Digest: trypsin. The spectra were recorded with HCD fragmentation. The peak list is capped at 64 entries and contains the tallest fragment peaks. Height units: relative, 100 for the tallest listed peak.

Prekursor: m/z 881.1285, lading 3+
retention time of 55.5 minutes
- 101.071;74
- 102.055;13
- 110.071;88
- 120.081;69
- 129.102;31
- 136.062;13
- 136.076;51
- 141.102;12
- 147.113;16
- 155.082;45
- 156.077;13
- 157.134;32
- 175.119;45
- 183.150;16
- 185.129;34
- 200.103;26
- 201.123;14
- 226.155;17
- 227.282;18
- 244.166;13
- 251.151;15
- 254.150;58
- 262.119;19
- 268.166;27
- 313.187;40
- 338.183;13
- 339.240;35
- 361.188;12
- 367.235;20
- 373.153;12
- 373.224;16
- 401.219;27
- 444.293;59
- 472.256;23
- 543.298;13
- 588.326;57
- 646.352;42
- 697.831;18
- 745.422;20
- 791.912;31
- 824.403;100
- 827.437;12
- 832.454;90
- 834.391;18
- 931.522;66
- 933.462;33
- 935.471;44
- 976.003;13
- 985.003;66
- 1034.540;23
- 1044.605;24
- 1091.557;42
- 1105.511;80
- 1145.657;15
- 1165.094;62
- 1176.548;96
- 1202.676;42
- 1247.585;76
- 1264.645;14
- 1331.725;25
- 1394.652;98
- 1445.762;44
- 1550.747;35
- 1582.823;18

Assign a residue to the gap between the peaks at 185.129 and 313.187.
The observed gap, 128.058, agrees with the residue mass of glutamine (Q), 128.059.

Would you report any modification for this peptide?
Modifications to report: none.

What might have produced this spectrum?
IAQFNVVSEAHNEGTIVSVSDGVIR [99%]

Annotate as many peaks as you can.
832.454 y8, 110.071 imm H, 101.071 imm Q, 120.081 imm F, 985.003 y19^2, 931.522 y9, 1165.094 y22^2, 444.293 y4, 175.119 y1, 935.471 y18^2, 1445.762 y14, 646.352 y6, 1091.557 y21^2, 1202.676 y12, 313.187 b3, 185.129 b2, 157.134 a2, 791.912 y15^2, 200.103 int AQ, 1331.725 y13, 1044.605 y10, 1034.540 y20^2, 745.422 y7, 262.119 int FN, 1582.823 y15, 1145.657 y11, 1264.645 y24^2, 976.003 y19-18^2, 102.055 imm E, 827.437 y16^2, 361.188 int FNV

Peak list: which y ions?
y1, y4, y6, y7, y8, y9, y10, y11, y12, y13, y14, y15, y16, y18, y19, y20, y21, y22 and y24.